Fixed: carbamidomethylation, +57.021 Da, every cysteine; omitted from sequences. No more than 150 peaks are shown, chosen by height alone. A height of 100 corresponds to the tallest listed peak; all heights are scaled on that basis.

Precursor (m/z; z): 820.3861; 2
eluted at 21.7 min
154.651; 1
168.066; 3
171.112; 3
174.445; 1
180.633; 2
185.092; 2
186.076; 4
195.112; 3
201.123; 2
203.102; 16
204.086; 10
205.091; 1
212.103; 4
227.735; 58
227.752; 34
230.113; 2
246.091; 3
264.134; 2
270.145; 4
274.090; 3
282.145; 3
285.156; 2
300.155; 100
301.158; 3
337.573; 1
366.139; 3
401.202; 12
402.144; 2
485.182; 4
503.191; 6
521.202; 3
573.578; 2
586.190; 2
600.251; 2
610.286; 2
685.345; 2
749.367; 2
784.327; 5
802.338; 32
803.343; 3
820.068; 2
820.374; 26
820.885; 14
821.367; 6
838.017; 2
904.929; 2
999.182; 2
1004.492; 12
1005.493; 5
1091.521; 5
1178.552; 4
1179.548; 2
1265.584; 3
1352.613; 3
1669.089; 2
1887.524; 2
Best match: SSLSSSSPSAGDTVTEK (probable)
Elemental formula: C65H110N18O31 | Precursor error: -0.5 ppm | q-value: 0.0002 | Neutral mass: 1638.758 Da | Residues the ladder does not order: S1-L3, P8-A10, G11-K17
Fragment annotation:
mz,ion
1004.492,y10+
1005.493,y10+ isotope
1091.521,y11+
270.145,b3-H2O+
1178.552,y12+
1265.584,y13+
1352.613,y14+
1179.548,y12+ isotope
749.367,y7+

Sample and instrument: Proteins were cut into peptides with trypsin. The experiment used HCD for fragmentation.